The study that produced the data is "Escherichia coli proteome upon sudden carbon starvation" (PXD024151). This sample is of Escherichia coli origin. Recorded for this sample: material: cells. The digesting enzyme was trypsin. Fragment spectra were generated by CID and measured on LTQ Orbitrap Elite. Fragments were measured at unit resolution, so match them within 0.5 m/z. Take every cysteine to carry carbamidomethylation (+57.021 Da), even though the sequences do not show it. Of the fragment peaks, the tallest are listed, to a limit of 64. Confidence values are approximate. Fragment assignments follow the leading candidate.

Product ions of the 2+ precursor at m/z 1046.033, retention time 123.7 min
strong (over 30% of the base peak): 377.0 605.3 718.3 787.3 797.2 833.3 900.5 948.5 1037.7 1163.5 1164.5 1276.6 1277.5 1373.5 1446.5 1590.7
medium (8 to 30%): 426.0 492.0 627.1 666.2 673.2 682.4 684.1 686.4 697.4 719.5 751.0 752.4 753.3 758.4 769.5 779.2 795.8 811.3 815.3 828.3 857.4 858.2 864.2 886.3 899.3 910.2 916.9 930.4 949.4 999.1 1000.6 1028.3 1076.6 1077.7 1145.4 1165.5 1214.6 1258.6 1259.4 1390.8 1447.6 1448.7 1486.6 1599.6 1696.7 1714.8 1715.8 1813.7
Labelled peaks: {"y3": 377.0, "y4": 492.0, "y5": 605.3, "b6-H2O": 627.1, "b7-H2O": 684.1, "y12-H2O++": 686.4, "y6": 718.3, "y6 13C": 719.5, "y14-H2O++": 758.4, "a8": 787.3, "y15++": 795.8, "b8-H2O": 797.2, "b8": 815.3, "y7": 833.3, "y17++": 916.9, "y8-H2O": 930.4, "y8": 948.5, "y8 13C": 949.4, "y9": 1076.6, "y10": 1163.5, "y10 13C": 1164.5, "b12 or y11-H2O": 1258.6, "y11": 1276.6, "y11 13C": 1277.5, "b13": 1373.5, "y13": 1446.5, "y13 13C": 1447.6, "b14": 1486.6, "y15": 1590.7, "b15": 1599.6, "b16-H2O": 1696.7, "b16": 1714.8, "b17": 1813.7}
Likeliest peptide: EEIEGSGILSKDDIIDVMK (secure)
Modifications: none | Chemical formula: C89H151N21O34S | Cleavages seen: 13 of 18 | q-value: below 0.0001 | Source protein: DNA-directed RNA polymerase subunit beta (rpoB, P0A8V4) | Position in protein: 412-430 | Protein's organism: Escherichia coli | Observed mass: 2090.051 Da